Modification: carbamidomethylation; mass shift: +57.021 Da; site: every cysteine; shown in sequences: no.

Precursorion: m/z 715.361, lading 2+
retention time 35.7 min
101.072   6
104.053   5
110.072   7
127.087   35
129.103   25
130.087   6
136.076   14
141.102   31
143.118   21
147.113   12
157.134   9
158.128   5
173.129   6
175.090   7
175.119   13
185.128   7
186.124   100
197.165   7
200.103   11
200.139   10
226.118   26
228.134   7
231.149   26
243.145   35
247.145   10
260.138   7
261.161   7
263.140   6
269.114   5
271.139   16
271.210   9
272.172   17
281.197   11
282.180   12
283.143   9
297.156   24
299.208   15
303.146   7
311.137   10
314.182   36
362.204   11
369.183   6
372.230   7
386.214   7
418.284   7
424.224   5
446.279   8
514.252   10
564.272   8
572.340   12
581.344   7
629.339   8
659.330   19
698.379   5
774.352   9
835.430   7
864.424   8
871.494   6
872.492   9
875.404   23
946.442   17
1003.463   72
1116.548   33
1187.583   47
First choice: [Carbamyl]-AKALGATDCLNPR - 90%
Calculated mass: 1428.7143 Da | Backbone bonds with an ion: 10 of 12 | Protein's organism: Homo sapiens | Neutral mass: 1428.707 Da | Order not shown by the fragments: A1-K2, C9-L10
Explained peaks:
y1 175.119
b2-17 226.118
b2 243.145
y2 272.172
b3-17 297.156
b3 314.182
y3 386.214
b10-17^2+ 514.252
y5 659.330
y6 774.352
y7 875.404
y8 946.442
y9 1003.463
y10 1116.548
y11 1187.583

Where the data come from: The sample originates from Homo sapiens. Experimental condition: material: liver tissue; method: LC-MS/MS, Q Exactive HF. The sample was digested using trypsin. Fragmentation: HCD.